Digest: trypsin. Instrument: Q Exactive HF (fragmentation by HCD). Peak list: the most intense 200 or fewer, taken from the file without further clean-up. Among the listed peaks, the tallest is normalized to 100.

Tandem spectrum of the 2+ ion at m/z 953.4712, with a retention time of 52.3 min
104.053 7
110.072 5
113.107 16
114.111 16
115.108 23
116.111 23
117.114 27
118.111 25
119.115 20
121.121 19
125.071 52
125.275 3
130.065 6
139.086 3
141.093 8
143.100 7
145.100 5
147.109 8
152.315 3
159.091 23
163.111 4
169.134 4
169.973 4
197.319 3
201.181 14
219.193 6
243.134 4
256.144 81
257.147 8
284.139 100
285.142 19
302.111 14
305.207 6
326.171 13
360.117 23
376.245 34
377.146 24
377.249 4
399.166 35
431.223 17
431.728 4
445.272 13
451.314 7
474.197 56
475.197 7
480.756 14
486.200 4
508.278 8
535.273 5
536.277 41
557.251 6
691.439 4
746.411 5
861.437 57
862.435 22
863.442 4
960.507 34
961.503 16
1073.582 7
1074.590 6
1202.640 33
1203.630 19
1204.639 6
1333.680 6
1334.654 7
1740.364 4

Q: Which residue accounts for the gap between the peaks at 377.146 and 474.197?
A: Spacing 97.051 -> proline (P), residue mass 97.053.

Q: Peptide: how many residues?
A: 14 residues long.

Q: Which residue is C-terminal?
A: That is glycine (G).

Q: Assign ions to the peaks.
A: 377.146: y(3), 474.197: y(4), 376.245: b(1), 536.277: b(2), 746.411: b(4), 861.437: b(5), 960.507: b(6), 1073.582: b(7), 1202.640: b(8), 1333.680: b(9), 508.278: a(2), 243.134: internal LE, 256.144: internal PW-28, 284.139: internal PW, 302.111: internal WD, 326.171: internal PLD, 399.166: internal PWD, 486.200: internal C(+57.02)PLD, 104.053: immonium M, 159.091: immonium W, 113.107: tag reporter, 114.111: tag reporter, 115.108: tag reporter, 116.111: tag reporter, 117.114: tag reporter, 118.111: tag reporter, 119.115: tag reporter, 121.121: tag reporter, 257.147: internal PW-28 13C, 285.142: internal PW 13C, 377.249: b(1) 13C, 475.197: y(4) 13C, 862.435: b(5) 13C, 863.442: b(5) 13C2, 961.503: b(6) 13C, 1074.590: b(7) 13C

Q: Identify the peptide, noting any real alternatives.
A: {"(+304.21)-AC(+57.02)PLDVLEMVPWDG": "99%"}